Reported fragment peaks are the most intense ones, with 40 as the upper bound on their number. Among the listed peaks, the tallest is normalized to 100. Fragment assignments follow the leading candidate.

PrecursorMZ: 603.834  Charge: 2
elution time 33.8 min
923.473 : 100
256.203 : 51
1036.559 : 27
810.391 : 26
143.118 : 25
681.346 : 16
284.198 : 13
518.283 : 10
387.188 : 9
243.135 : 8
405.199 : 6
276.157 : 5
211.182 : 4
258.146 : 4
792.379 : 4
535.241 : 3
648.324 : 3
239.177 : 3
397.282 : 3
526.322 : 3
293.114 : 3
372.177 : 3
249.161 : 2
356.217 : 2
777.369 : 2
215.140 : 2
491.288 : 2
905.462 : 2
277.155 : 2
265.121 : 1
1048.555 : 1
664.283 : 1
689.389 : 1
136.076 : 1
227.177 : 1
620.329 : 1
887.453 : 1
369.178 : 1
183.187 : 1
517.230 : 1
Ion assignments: 923.473 [y7] | 256.203 [a2] | 1036.559 [y8] | 810.391 [y6] | 143.118 [a1] | 681.346 [y5] | 284.198 [b2] | 518.283 [y4] | 387.188 [y3-H2O] | 243.135 [LE internal] | 405.199 [y3] | 276.157 [y2] | 258.146 [y2-H2O] | 792.379 [y6-H2O] | 535.241 [EYLE internal] | 397.282 [b3] | 526.322 [b4] | 293.114 [EY internal] | 372.177 [LEE internal] | 249.161 [YL-CO internal] | 356.217 [LLE internal] | 215.140 [LE-CO internal] | 905.462 [y7-H2O] | 277.155 [YL internal] | 265.121 [EY-CO internal] | 689.389 [b5] | 136.076 [immonium Y] | 227.177 [LL internal]
Call: [Carbamidomethyl]-LLLEYLEEK (prob. 80%); else something else (prob. 20%)
Neutral mass: 1205.653 Da

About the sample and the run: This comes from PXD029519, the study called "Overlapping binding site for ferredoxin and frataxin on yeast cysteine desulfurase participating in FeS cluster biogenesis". Organisms in this study: Escherichia coli and Saccharomyces cerevisiae. Purified yeast iron-sulfur cluster assembly proteins produced in E. coli were analysed by in-gel digestion and LC-MS/MS. The run confirms the presence of E. coli acyl carrier protein in the NIA complex preparation and identifies degradation products of the Yah1-GST fusion protein. Sample details: extract: in-gel trypsin digest. Proteins were cut into peptides with trypsin. Instrument of acquisition: TripleTOF 5600.